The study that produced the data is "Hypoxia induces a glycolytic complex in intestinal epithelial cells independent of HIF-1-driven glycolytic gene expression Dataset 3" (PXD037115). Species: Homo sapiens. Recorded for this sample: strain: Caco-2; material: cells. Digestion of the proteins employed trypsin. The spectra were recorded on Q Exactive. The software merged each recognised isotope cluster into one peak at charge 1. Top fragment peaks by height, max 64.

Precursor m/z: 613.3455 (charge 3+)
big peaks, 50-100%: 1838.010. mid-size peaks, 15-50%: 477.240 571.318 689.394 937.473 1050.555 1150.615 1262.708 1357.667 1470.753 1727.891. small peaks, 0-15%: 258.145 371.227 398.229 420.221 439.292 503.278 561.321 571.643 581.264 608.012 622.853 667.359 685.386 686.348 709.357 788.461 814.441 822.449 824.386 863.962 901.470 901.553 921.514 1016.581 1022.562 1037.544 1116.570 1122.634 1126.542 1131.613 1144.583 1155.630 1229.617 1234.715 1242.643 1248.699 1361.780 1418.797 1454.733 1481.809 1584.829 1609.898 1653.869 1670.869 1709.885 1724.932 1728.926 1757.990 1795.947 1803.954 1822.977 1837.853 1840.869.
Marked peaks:
420.22,y4
477.24,y5
622.85,b11-H2O²⁺
685.39,b6
689.39,y7
788.46,y8
822.45,b7
901.55,y9
937.47,b8
1016.58,y10
1022.56,a9
1050.56,b9
1131.61,b10-H2O
1234.72,a11
1248.70,y12-H2O
1262.71,b11
1361.78,b12
1418.80,b13
1481.81,y14
1609.90,y15
1724.93,y16
1838.01,parent
Candidates:
  LDKSQIHDIVLVGGSTR | 99%
Calculated monoisotopic mass: 1837.0058 Da
Error: +4.8 ppm
Share of listed intensity explained: 57%
Bond coverage: 11 of 16
Observed mass: 1837.015 Da
Residues the ladder does not order: S4-I6, G14-R17